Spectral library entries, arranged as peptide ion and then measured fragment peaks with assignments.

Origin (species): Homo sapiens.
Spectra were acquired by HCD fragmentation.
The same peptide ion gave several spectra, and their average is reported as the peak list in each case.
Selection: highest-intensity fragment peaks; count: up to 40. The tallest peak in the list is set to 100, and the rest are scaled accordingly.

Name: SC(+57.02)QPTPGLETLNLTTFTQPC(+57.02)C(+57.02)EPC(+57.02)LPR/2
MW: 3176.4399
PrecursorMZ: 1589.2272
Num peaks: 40
101.071 20 imm. Q
105.066 3
155.082 4 int. PG
175.118 10 y1
199.108 3 int. PT
226.118 3 int. QP
248.070 23 b2
268.166 7 int. PGL
272.172 36 y2
289.097 7 int. C(+57.02)Q
309.156 4 int. QPT-H2O
323.135 3
327.167 7 int. QPT
376.129 28 b3
385.257 5 y3
397.209 24 int. PGLE
466.267 4 int. PTPGL
480.246 9
498.257 10 int. PGLET
574.230 7 b5
577.299 6
593.331 7
595.310 8 int. PTPGLE
611.341 7 int. PGLETL
642.340 76 y5
708.358 7
725.384 12
771.382 10 y6
838.468 12
841.388 7 b8
923.487 3
931.413 7 y7
970.432 4 b9
1188.497 100 y9
1302.619 8 y22²⁺
1303.120 14 y22²⁺ iso1
1316.556 13 y10
1417.601 17 y11
1564.671 8 y12
1665.723 4 y13
Certainty: near certain, 99%

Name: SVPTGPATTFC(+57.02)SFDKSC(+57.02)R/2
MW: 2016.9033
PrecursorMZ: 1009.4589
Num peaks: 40
133.045 25 imm. C(cam)
159.115 18 a2
171.111 9
175.117 18 y1
178.062 8
179.051 12
199.103 9
199.111 14
238.123 13 int. PTG-H2O
256.126 12 int. PTG
276.093 11
276.112 10
406.203 8
424.225 10 b5-H2O
550.252 17
550.278 15 y4
550.306 15
788.811 12
788.851 16 y13²⁺
789.302 13
789.396 10
817.318 19
817.361 25 y14²⁺
817.406 16
817.816 23
817.913 19
867.884 8 y15²⁺
899.353 10
899.462 9
907.406 12 y16-H2O²⁺
908.354 8
908.466 8
916.412 100 y16²⁺
916.856 68
916.974 60
1059.437 10 y8
1060.510 9
1206.507 10
1307.556 10 y10
1308.656 8
Certainty: near certain, 99%

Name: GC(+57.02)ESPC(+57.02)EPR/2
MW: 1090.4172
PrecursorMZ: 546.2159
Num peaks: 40
127.087 5
133.043 7 imm. C(cam)
175.119 6 y1
190.064 13 a2
255.145 3 y2-NH3
256.093 6
258.091 8 int. PC(+57.02)
272.172 30 y2
274.086 5
302.081 6
319.107 28 a3
329.653 8 y5²⁺
339.085 3
347.102 19 b3
387.135 6 int. PC(+57.02)E
389.114 4
401.214 5 y3
411.117 4
434.134 8 b4
446.476 4
446.810 5
449.128 5
454.879 7
456.801 6
457.135 7
487.136 4
497.152 3
509.194 3 y8-NH3²⁺
527.857 16
561.245 6 y4
563.881 4
564.879 4
658.299 76 y5
728.308 5 y6-NH3
745.331 100 y6
832.455 5
851.332 6
856.367 6 y7-H2O
874.374 21 y7
938.364 10
Certainty: near certain, 99%